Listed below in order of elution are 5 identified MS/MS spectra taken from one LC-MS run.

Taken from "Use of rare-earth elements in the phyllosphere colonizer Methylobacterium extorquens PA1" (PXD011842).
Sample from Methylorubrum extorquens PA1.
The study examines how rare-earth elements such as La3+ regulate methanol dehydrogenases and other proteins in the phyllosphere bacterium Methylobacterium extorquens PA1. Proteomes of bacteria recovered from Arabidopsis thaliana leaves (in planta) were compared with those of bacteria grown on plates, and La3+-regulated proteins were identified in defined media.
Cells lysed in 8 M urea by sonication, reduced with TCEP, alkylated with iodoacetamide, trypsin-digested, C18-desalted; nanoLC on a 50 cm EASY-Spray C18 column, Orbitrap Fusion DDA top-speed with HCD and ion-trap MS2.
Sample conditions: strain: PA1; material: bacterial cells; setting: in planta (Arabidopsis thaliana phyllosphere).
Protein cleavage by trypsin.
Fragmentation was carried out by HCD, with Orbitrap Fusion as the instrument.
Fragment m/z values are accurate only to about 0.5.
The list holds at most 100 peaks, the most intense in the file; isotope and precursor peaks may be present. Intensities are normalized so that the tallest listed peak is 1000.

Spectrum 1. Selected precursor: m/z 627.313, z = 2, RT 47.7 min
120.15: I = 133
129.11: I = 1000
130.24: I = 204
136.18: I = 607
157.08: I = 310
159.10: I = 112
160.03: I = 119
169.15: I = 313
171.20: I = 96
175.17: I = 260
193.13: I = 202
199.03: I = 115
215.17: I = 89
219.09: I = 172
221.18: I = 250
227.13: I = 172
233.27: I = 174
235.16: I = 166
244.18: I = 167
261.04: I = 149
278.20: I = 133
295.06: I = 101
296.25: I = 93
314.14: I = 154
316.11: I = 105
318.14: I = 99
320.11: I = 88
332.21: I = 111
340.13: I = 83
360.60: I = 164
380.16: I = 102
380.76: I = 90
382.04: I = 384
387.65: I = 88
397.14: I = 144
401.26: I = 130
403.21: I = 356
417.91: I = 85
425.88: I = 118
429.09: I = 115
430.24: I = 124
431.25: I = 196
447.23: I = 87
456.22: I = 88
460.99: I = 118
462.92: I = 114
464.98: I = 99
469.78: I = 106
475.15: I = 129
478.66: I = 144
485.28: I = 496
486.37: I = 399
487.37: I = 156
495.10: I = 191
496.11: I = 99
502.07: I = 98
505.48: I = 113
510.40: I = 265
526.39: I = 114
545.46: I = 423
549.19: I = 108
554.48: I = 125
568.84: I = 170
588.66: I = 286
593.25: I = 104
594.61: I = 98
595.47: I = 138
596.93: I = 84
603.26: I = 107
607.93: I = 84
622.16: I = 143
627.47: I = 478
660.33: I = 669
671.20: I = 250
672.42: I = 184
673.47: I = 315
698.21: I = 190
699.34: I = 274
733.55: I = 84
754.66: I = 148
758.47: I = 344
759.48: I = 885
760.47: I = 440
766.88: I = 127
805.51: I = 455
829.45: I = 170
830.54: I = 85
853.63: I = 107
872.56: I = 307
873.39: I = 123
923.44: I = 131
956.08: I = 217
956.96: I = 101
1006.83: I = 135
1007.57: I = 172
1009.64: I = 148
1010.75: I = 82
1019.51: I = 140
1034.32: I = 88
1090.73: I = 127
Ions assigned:
- 175.17: y_1
- 430.24: y_4
- 545.46: y_5
- 660.33: y_6
- 759.48: y_7
- 872.56: y_8
- 1019.51: y_9
- 1090.73: y_10
- 235.16: b_2
- 157.08: y_1-H2O
- 760.47: y_7 M+1
- 873.39: y_8 M+1
Top candidate: YAM(ox)LVDDGVVR (confident, 99%)
Modified residues: oxidation on M3
Cleavages seen: 8 of 10
Measured neutral mass: 1252.611 Da

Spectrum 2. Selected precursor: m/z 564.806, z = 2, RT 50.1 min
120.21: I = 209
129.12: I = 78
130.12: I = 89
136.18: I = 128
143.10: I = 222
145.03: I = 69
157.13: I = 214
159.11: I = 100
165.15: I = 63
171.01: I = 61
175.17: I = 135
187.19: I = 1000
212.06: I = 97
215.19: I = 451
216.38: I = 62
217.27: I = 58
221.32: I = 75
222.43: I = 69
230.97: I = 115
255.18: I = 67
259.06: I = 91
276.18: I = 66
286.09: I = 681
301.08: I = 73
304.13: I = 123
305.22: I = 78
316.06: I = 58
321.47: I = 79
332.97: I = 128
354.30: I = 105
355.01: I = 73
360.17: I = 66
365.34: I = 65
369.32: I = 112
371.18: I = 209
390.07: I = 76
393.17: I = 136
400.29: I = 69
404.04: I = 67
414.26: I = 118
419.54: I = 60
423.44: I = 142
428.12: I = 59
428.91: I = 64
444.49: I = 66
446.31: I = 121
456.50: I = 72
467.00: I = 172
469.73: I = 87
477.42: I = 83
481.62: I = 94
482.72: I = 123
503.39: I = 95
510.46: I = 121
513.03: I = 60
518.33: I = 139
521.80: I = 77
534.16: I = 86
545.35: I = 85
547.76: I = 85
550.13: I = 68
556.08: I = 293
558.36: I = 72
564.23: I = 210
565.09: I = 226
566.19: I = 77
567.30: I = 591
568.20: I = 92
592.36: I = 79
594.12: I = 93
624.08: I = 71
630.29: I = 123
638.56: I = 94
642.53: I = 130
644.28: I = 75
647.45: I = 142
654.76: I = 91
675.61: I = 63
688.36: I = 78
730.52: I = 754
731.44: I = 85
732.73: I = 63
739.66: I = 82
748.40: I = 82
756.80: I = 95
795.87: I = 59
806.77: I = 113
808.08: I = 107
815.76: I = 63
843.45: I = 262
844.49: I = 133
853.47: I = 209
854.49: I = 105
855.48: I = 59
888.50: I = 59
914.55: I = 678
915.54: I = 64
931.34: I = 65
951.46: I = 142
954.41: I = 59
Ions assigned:
- 175.17: y_1
- 567.30: y_5
- 730.52: y_6
- 843.45: y_7
- 914.55: y_8
- 215.19: b_2
- 286.09: b_3
- 157.13: y_1-H2O
- 187.19: a_2
- 556.08: p-H2O++
- 136.18: imm Y
- 568.20: y_5 M+1
- 731.44: y_6 M+1
- 844.49: y_7 M+1
- 915.54: y_8 M+1
Top candidate: TLALYGTYAR (confident, 99%)
Modified residues: none
Cleavages seen: 5 of 9
Measured neutral mass: 1127.597 Da

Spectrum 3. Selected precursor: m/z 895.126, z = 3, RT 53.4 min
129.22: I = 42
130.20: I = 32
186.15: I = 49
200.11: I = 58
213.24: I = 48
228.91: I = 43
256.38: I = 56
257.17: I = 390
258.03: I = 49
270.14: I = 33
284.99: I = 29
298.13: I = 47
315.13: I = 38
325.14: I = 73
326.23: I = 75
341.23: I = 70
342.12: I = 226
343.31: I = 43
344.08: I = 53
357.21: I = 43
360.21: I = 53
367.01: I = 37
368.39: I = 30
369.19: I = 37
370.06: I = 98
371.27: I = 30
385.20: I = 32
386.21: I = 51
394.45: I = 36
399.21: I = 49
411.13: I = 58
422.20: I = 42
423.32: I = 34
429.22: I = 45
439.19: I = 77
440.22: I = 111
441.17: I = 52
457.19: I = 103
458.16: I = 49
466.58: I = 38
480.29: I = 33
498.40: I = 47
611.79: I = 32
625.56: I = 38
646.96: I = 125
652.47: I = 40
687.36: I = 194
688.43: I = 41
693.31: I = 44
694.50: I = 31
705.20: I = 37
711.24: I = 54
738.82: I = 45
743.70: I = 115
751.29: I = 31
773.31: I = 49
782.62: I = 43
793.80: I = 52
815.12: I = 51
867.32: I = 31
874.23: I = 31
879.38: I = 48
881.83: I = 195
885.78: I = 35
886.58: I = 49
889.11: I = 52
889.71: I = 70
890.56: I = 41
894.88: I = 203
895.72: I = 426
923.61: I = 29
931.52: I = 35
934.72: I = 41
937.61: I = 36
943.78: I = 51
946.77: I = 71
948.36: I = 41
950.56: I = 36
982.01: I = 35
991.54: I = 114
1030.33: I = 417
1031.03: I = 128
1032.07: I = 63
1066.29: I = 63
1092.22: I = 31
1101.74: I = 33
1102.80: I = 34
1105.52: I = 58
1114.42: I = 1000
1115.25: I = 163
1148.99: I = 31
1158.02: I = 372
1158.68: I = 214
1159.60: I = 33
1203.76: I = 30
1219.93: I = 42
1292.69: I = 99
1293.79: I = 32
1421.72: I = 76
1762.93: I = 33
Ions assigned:
- 360.21: y_3
- 652.47: y_5
- 751.29: y_6
- 879.38: y_8
- 950.56: y_9
- 881.83: y_17++
- 1030.33: y_20++
- 687.36: y_20+++
- 1114.42: y_22++
- 1158.02: y_23++
- 257.17: b_3
- 370.06: b_4
- 457.19: b_5
- 738.82: b_16++
- 931.52: b_20++
- 439.19: b_5-H2O
- 991.54: a_11
- 342.12: y_3-H2O or a_4
- 440.22: b_5-NH3 or y_8++
Top candidate: AANISPAPAEPVEAGTEKAGAVYENVK (confident, 99%)
Modified residues: none
Cleavages seen: 12 of 26
Measured neutral mass: 2682.356 Da

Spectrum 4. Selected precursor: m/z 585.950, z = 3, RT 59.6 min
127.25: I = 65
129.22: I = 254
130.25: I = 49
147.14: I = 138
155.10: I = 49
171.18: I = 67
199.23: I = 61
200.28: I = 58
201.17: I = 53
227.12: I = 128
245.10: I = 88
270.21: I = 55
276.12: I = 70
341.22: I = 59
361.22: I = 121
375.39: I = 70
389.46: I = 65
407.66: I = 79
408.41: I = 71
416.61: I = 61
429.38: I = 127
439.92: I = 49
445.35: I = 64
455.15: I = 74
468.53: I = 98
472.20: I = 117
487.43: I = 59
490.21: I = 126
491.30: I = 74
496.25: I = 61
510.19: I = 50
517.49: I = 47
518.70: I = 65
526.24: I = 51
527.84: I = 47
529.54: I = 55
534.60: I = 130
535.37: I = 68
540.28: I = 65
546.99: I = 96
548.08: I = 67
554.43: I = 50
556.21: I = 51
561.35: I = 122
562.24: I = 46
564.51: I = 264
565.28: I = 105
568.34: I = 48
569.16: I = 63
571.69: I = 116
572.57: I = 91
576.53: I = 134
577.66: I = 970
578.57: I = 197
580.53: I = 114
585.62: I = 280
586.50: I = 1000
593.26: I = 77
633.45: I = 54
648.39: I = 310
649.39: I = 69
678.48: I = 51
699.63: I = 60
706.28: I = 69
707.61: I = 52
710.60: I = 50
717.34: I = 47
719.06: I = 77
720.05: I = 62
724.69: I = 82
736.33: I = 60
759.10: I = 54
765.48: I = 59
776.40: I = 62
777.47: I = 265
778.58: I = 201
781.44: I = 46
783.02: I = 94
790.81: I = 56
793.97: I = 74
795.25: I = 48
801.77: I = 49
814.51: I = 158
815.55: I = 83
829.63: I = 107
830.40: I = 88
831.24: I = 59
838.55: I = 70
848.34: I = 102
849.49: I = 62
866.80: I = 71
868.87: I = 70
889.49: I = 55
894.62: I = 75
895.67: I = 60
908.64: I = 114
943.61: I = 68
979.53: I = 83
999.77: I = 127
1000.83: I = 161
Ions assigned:
- 361.22: y_3
- 561.35: y_5
- 648.39: y_6
- 848.34: y_8
- 908.64: b_9
- 472.20: y_13+++ or y_4-H2O
- 490.21: y_4 or y_9++
- 777.47: b_8 or y_7
- 979.53: y_9 or b_10
- 562.24: y_5 M+1
- 649.39: y_6 M+1
- 849.49: y_8 M+1
Top candidate: AAAEHLLAMAESAEGER (confident, 99%)
Modified residues: none
Cleavages seen: 4 of 16
Measured neutral mass: 1754.828 Da

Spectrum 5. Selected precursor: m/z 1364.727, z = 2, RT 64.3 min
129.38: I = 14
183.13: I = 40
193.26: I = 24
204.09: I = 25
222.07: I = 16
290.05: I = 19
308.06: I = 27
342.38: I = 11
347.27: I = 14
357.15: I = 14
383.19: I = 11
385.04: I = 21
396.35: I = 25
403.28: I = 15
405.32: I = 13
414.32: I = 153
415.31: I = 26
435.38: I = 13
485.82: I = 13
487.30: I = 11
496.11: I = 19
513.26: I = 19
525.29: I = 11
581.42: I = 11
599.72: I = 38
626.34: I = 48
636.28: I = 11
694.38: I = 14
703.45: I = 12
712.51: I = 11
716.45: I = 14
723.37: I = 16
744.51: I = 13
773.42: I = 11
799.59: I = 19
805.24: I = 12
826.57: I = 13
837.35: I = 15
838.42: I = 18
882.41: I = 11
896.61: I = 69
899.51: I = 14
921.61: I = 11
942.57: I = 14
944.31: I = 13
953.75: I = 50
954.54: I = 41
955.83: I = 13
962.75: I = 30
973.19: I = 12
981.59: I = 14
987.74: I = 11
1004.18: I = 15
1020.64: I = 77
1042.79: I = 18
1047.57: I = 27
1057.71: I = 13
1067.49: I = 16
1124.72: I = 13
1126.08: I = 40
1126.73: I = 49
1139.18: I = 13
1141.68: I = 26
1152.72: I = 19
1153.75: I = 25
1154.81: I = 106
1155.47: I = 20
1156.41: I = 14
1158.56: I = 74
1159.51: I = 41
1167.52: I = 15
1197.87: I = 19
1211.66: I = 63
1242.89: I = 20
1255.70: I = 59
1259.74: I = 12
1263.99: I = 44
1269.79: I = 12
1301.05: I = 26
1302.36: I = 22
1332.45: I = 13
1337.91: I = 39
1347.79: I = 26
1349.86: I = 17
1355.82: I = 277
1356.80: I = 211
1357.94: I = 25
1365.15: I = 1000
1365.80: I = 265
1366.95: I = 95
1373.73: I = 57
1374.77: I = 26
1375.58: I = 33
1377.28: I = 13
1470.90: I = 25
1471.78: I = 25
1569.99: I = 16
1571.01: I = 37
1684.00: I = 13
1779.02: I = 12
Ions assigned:
- 204.09: y_2
- 414.32: y_4
- 712.51: y_7
- 799.59: y_8
- 1470.90: y_14
- 1569.99: y_15
- 962.75: y_18++
- 1126.08: y_21++
- 1154.81: y_22++
- 1211.66: y_23++
- 308.06: b_3
- 805.24: b_8
- 1373.73: b_13
- 396.35: y_4-H2O
- 525.29: y_5-NH3
- 581.42: y_6-H2O
- 1337.91: y_13-H2O
- 1779.02: y_17-NH3
- 953.75: y_18-H2O++
- 403.28: b_4-H2O
- 1141.68: b_11-H2O
- 193.26: a_2
- 415.31: y_4 M+1
- 1374.77: b_13 M+1
- 1471.78: y_14 M+1
Top candidate: GYSIGPDDQLIVDPEKTTSLGKPIGK (probable, 90%)
Modified residues: none
Cleavages seen: 11 of 25
Measured neutral mass: 2727.439 Da